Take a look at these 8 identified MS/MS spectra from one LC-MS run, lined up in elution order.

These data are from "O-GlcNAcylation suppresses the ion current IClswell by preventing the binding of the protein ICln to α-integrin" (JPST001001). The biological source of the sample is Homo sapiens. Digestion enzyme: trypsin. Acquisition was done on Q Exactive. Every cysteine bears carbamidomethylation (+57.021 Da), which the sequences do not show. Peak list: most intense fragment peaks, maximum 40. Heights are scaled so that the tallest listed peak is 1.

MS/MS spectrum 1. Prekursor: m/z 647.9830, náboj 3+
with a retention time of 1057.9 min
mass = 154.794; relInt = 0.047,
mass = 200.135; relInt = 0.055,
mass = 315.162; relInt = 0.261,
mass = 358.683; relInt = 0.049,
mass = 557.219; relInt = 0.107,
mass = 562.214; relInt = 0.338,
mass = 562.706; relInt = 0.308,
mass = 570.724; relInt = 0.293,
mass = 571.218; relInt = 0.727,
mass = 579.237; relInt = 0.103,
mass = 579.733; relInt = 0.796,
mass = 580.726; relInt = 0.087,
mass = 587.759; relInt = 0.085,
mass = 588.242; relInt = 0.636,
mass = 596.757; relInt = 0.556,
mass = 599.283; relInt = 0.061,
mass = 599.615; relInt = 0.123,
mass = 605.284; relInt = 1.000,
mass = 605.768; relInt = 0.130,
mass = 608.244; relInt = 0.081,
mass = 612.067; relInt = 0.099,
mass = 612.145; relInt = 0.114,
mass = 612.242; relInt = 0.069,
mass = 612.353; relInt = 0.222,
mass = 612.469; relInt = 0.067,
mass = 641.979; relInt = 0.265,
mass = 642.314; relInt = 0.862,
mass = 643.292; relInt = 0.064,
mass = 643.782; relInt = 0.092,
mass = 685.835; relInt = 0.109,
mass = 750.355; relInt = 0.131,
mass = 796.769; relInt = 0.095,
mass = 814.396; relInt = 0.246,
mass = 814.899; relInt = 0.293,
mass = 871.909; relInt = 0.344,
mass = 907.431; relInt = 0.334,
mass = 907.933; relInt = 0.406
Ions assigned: y(10)++ (642.314) | y(11)++ +S (685.835) | y(12)++ +E (750.355) | y(13)++ +K (814.396) | y(14)++ +D (871.909) | y(15)++ +A (907.431) | y(15)+++ (605.284) | b(2) +KA (200.135) | b(3) +D (315.162) | precursor-H2O+++ (641.979) | y(13)++ 13C (814.899) | y(15)++ 13C (907.933)
Suggested sequence: KADKESRPENEEERPK (0.90)
Backbone bonds with an ion: 6 of 15 | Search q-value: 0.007 | Precursor neutral mass: 1940.927 Da | Stretches of unproven order: R7-K16

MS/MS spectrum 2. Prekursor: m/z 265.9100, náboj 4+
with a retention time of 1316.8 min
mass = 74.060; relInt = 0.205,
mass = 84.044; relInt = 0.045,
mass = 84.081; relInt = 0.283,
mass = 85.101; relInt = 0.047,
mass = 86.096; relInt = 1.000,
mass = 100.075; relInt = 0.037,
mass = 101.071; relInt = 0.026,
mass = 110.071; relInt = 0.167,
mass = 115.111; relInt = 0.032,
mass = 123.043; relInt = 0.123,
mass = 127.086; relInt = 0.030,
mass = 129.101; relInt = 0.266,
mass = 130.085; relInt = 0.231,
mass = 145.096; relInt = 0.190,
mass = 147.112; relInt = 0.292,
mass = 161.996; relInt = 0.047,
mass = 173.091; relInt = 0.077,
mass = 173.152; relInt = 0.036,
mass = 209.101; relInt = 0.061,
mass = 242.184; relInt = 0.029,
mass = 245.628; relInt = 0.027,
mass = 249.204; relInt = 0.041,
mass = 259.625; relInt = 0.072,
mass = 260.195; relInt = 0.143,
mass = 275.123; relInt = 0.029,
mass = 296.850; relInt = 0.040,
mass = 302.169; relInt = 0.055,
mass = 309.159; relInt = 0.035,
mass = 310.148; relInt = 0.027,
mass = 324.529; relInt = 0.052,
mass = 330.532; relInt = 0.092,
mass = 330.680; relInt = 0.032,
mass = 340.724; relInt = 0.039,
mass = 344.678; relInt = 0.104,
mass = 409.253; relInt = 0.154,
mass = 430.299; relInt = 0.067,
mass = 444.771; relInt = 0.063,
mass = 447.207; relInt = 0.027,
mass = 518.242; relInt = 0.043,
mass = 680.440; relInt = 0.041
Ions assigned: y(1) +K (147.112) | y(1)++ (74.060) | y(2) +L (260.195) | y(4) +GL (430.299) | y(6) +HL (680.440) | y(6)++ (340.724) | y(7)++ +H (409.253) | y(8)++ +A (444.771) | y(8)+++ (296.850) | y(9)+++ +T (330.532) | b(2) +AT (173.091) | b(5) +AHH (518.242) | b(5)++ (259.625) | b(7)++ +LG (344.678) | y(1)-H2O (129.101) | y(1)-NH3 (130.085) | y(2)-H2O (242.184) | a(2) (145.096) | internal-AH (209.101) | internal-HH (275.123) | internal-TAH (310.148) | internal-TAHH (447.207) | Imm-K-NH3 (84.081) | Imm-L/I (86.096) | Imm-H (110.071)
Suggested sequence: ATAHHLGLLK (0.99)
Backbone bonds with an ion: 9 of 9 | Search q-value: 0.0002 | Precursor neutral mass: 1059.611 Da | Stretches of unproven order: none

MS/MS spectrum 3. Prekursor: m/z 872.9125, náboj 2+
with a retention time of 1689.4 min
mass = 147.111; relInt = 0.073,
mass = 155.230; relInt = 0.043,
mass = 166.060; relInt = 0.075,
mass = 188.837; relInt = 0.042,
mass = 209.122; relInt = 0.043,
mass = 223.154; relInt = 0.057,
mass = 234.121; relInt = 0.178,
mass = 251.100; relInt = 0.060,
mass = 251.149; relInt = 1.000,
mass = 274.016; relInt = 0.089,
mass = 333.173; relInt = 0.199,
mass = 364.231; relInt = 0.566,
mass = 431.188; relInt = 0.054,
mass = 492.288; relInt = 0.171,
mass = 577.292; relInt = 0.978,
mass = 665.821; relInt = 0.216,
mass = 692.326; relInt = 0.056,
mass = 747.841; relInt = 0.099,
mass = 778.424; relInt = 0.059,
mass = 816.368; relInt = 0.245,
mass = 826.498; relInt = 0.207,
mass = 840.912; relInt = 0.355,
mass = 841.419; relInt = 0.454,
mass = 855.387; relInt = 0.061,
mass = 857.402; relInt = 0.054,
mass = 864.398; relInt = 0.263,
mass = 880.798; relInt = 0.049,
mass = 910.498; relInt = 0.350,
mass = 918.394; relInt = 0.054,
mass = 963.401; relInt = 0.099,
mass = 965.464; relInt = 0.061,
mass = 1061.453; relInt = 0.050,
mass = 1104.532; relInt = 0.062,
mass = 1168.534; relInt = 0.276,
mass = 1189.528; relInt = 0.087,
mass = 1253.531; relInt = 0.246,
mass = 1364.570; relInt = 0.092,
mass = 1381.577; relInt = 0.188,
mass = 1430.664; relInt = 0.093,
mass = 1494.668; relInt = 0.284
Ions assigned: y(1) +K (147.111) | y(3) +GE (333.173) | y(5) +PF (577.292) | y(6) +D (692.326) | y(11) (1253.531) | y(12) +Q (1381.577) | y(13) +L (1494.668) | y(13)++ (747.841) | y(14)++ +H (816.368) | b(2) +LH (251.149) | b(3) +L (364.231) | b(4) +Q (492.288) | b(7) +GQT (778.424) | b(10) +M[Oxidation]QD (1168.534) | y(11)-CH4SO (1189.528) | y(12)-NH3 (1364.570) | b(10)-CH4SO (1104.532) | a(2) (223.154) | precursor-CH4SO++ (840.912) | precursor-NH3++ (864.398) | internal-PFGE (431.188) | precursor-CH4SO++ 13C (841.419)
Suggested sequence: LHLQGQTM[Oxidation]QDPFGEK (0.99)
Backbone bonds with an ion: 9 of 14 | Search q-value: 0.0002 | Precursor neutral mass: 1743.810 Da | Stretches of unproven order: G5-T7, M8-Q9, P11-F12, G13-E14

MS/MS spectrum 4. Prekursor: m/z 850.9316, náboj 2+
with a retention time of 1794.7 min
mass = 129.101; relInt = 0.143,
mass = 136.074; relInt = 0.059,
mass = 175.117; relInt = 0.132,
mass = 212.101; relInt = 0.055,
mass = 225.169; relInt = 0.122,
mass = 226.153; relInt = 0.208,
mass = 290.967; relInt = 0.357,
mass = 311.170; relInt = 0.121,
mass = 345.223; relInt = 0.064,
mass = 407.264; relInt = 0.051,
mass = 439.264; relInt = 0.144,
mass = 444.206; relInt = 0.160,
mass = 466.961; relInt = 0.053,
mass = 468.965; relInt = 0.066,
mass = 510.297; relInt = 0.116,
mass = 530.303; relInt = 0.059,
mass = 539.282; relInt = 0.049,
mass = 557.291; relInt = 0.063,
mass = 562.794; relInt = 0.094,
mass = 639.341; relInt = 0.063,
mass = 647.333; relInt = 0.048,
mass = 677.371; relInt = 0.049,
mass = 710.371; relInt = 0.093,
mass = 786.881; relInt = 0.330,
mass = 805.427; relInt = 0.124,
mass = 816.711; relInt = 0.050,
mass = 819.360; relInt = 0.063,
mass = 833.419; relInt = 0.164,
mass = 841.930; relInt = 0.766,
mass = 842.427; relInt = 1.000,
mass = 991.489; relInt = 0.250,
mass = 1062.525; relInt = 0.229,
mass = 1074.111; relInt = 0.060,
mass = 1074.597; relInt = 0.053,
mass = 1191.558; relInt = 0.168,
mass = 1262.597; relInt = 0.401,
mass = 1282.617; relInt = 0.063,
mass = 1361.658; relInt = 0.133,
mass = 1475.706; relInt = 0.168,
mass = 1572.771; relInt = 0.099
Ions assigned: y(1) +R (175.117) | y(3) +LG (345.223) | y(5) +GQ (530.303) | y(6) +F (677.371) | y(7) +Q (805.427) | y(9) +GE (991.489) | y(10) +A (1062.525) | y(11) +E (1191.558) | y(12) +A (1262.597) | y(13) +V (1361.658) | y(14) +N (1475.706) | y(15) +P (1572.771) | y(15)++ (786.881) | b(2) +KP (226.153) | b(4) +NV (439.264) | b(5) +A (510.297) | b(6) +E (639.341) | b(7) +A (710.371) | precursor-H2O++ (841.930) | precursor-NH3++ (842.427) | internal-PN (212.101) | internal-PNV (311.170)
Suggested sequence: KPNVAEAGEQFGQLGR (0.99)
Backbone bonds with an ion: 12 of 15 | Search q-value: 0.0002 | Precursor neutral mass: 1699.849 Da | Stretches of unproven order: G8-E9, G12-Q13, L14-G15

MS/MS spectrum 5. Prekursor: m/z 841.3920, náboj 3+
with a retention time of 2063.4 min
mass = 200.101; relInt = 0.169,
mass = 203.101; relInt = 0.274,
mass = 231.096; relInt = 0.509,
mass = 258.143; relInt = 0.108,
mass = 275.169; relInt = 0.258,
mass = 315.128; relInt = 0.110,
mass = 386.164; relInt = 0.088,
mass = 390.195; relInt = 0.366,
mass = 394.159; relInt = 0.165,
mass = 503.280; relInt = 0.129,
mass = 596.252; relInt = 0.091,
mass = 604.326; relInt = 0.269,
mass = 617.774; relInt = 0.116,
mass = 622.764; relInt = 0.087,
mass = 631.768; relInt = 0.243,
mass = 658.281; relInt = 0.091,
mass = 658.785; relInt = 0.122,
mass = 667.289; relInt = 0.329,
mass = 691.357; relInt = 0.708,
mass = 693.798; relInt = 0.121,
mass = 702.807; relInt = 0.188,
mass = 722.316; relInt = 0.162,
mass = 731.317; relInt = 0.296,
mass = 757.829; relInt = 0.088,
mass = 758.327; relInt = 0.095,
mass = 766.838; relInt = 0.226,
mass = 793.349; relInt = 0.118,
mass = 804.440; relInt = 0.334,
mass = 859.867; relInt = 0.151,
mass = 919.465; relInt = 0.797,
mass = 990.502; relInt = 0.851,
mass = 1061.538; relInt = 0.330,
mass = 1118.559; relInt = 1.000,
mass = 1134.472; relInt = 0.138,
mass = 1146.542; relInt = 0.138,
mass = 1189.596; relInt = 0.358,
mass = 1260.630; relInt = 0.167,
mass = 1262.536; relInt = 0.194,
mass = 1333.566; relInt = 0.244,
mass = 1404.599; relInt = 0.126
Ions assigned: y(2) +QK (275.169) | y(3) +D (390.195) | y(4) +L (503.280) | y(5) +T (604.326) | y(6) +S (691.357) | y(7) +I (804.440) | y(8) +D (919.465) | y(9) +A (990.502) | y(10) +A (1061.538) | y(11) +G (1118.559) | y(12) +A (1189.596) | y(13) +A (1260.630) | y(22)++ (1146.542) | b(2) +TE (231.096) | b(3) +Y (394.159) | b(9) (1134.472) | b(10)++ +G (596.252) | b(11) +A (1262.536) | b(11)++ (631.768) | b(12) +A (1333.566) | b(12)++ (667.289) | b(13) +A (1404.599) | b(13)++ (702.807) | b(14)++ +G (731.317) | b(15)++ +A (766.838) | b(17)++ +AD (859.867) | y(2)-NH3 (258.143) | b(11)-H2O++ (622.764) | b(12)-H2O++ (658.281) | b(13)-H2O++ (693.798) | b(15)-H2O++ (757.829) | b(15)-NH3++ (758.327) | b(16)-H2O++ (793.349) | a(2) (203.101) | internal-AQ (200.101) | internal-EQG (315.128) | internal-EQGA (386.164) | b(12)-H2O++ 13C (658.785)
Suggested sequence: TEYFAQHEQGAAAGAADISTLDQK (0.99)
Backbone bonds with an ion: 16 of 23 | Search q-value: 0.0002 | Precursor neutral mass: 2521.154 Da | Stretches of unproven order: T1-E2, F4-Q9, Q23-K24

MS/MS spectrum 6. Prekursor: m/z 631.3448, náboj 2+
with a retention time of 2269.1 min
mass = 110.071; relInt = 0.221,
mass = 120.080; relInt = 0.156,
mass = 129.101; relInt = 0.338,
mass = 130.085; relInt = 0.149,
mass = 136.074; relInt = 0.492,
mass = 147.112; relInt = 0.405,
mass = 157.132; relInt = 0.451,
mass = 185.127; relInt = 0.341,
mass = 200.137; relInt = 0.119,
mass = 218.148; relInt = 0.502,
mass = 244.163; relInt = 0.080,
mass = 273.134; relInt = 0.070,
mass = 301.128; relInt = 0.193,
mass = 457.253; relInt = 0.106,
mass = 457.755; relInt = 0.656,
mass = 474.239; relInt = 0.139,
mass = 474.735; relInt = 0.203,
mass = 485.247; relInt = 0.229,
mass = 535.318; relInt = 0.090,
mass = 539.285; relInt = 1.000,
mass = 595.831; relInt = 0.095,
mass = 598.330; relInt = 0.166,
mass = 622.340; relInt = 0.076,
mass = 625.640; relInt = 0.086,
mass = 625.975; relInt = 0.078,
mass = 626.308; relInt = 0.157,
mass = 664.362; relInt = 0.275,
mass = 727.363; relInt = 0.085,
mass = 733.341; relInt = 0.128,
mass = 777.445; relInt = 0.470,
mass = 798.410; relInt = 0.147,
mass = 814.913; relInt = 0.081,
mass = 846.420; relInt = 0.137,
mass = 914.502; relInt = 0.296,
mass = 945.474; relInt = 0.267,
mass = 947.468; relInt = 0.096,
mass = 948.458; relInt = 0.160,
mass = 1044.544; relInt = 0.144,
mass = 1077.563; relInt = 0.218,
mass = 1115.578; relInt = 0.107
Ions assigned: y(1) +K (147.112) | y(2) +A (218.148) | y(5) +AFV (535.318) | y(6) +E (664.362) | y(7) +L (777.445) | y(8) +H (914.502) | y(8)++ (457.755) | y(9) +Y (1077.563) | y(9)++ (539.285) | y(10)++ +I (595.831) | b(2) +AI (185.127) | b(4) +YH (485.247) | b(5) +L (598.330) | b(7) +EA (798.410) | b(8) +F (945.474) | b(9) +V (1044.544) | b(10) +A (1115.578) | y(1)-H2O (129.101) | y(1)-NH3 (130.085) | y(2)-H2O (200.137) | a(2) (157.132) | a(4) (457.253) | precursor-H2O++ (622.340) | internal-YH-CO (273.134) | internal-YH (301.128) | Imm-H (110.071) | Imm-F (120.080) | Imm-Y (136.074)
Suggested sequence: AIYHLEAFVAK (0.99)
Backbone bonds with an ion: 10 of 10 | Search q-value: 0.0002 | Precursor neutral mass: 1260.675 Da | Stretches of unproven order: none

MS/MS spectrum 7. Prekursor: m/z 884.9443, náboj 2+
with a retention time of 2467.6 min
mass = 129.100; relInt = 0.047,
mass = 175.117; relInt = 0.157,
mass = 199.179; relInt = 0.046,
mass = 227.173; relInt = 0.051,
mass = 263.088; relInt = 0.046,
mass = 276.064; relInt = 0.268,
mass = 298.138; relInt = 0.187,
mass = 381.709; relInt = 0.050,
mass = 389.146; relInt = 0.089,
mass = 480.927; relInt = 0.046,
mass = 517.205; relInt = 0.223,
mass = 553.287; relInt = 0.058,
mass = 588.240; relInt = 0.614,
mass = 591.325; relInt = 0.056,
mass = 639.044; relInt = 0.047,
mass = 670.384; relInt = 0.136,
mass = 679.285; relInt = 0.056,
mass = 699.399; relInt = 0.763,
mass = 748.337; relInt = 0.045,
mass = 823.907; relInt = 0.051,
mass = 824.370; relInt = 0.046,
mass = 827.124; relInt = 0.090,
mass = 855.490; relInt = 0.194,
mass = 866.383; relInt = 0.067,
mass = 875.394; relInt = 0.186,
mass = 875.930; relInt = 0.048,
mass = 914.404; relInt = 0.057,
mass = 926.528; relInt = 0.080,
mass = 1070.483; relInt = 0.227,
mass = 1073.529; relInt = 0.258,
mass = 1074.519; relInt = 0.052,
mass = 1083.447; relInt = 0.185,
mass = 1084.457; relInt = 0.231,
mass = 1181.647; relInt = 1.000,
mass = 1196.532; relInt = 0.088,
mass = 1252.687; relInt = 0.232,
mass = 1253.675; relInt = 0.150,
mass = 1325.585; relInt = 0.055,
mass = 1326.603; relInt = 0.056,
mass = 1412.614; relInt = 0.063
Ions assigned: y(7) (699.399) | y(9) +GV (855.490) | y(10) +A (926.528) | y(13) +PSA (1181.647) | y(13)++ (591.325) | y(14) +A (1252.687) | b(2) +DC (276.064) | b(3) +L (389.146) | b(4) +Q (517.205) | b(5) +A (588.240) | b(9) (914.404) | b(11) +GV (1070.483) | y(1)-H2O (129.100) | precursor-H2O++ (875.930)
Suggested sequence: DCLQAPSAAGVPGDVLAK (0.90)
Backbone bonds with an ion: 7 of 17 | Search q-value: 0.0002 | Precursor neutral mass: 1767.874 Da | Stretches of unproven order: D1-C2, P6-A8, G10-V11, P12-K18

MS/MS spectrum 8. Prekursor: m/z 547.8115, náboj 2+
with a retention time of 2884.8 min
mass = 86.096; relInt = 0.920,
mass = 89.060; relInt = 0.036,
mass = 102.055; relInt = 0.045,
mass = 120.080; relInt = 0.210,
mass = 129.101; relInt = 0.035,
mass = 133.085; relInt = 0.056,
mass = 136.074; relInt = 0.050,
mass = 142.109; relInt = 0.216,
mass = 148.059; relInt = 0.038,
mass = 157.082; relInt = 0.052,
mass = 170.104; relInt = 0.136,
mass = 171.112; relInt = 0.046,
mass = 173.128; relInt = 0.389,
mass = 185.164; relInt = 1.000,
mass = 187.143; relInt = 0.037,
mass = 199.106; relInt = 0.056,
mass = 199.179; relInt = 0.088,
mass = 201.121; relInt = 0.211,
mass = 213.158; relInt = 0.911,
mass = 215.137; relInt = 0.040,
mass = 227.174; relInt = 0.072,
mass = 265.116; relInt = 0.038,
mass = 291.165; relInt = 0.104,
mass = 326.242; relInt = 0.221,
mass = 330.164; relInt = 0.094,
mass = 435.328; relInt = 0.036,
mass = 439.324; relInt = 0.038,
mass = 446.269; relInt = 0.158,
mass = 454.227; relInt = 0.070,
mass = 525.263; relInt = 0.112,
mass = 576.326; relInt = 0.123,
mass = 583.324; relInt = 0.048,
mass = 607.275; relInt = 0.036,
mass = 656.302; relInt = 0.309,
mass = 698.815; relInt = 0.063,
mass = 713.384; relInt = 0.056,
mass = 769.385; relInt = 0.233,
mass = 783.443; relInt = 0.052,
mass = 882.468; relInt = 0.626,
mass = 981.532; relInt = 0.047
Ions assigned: y(3) +SGK (291.165) | y(4) +Y (454.227) | y(5) +A (525.263) | y(6) +M (656.302) | y(7) +L (769.385) | y(8) +L (882.468) | y(9) +V (981.532) | b(2) +IV (213.158) | b(3) +L (326.242) | b(4) +L (439.324) | y(1)-H2O (129.101) | a(2) (185.164) | internal-LL-CO (199.179) | internal-LL (227.174) | Imm-L/I (86.096) | Imm-Y (136.074)
Suggested sequence: IVLLMAYSGK (0.99)
Backbone bonds with an ion: 7 of 9 | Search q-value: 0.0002 | Precursor neutral mass: 1093.608 Da | Stretches of unproven order: S8-K10